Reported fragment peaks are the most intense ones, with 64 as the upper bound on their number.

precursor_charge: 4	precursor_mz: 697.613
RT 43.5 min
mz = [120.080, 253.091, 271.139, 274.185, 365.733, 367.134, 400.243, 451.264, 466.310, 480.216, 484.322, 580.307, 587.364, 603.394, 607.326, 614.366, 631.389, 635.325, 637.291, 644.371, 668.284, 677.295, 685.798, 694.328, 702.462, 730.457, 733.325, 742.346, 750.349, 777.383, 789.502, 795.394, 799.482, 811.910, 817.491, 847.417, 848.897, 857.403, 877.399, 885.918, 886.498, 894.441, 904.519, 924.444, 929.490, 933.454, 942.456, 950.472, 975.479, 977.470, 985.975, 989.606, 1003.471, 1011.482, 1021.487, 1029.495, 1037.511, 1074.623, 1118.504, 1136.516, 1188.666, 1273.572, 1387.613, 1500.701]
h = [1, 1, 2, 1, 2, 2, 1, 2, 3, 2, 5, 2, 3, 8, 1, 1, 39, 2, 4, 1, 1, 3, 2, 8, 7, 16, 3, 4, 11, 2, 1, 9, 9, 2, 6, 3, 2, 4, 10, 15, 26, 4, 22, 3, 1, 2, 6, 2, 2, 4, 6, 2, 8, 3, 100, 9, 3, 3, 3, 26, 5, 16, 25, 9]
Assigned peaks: 451.264: y3 | 580.307: y4 | 795.394: y6 | 924.444: y7 | 1021.487: y8 | 1136.516: y9 | 1273.572: y10 | 637.291: y10++ | 1387.613: y11 | 1500.701: y12 | 857.403: y14++ | 885.918: y15++ | 942.456: y16++ | 985.975: y17++ | 1029.495: y18++ | 484.322: b4 | 631.389: b5 | 730.457: b6 | 365.733: b6++ | 817.491: b7 | 904.519: b8 | 1074.623: b10 | 1188.666: b11 | 644.371: b12++ | 777.383: y6-H2O | 1003.471: y8-H2O | 1118.504: y9-H2O | 685.798: y11-NH3++ | 742.346: y12-NH3++ | 848.897: y14-NH3++ | 877.399: y15-NH3++ | 933.454: y16-H2O++ | 977.470: y17-NH3++ | 466.310: b4-H2O | 614.366: b5-NH3 | 799.482: b7-H2O | 400.243: b7-H2O++ | 603.394: a5 | 702.462: a6 | 253.091: internal HD | 271.139: internal GNV | 367.134: internal NHD | 480.216: internal INHD | 120.080: imm(F)
Interpretation: RIITFVSSIGNVINHDPETNEYLR (0.99)
Modified residues: none
Monoisotopic mass: 2786.4351 Da
Bond coverage: 17 of 23
Protein match: Alpha-1,4 glucan phosphorylase (PPAR00522_LOCUS10682, A0A7S0V133)
Residues: 665-688
Measured neutral mass: 2786.423 Da
Order not shown by the fragments: R1-T4, T19-N20, Y22-R24

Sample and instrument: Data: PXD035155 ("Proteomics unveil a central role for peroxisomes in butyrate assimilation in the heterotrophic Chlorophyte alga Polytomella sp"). Sample: Polytomella sp. SAG 198.80. The sample: strain: SAG 198.80; material: cells; medium: HAP medium with acetate (1 gC/L); time: exponential growth phase. Cleaved with trypsin. Instrument | Q Exactive HF.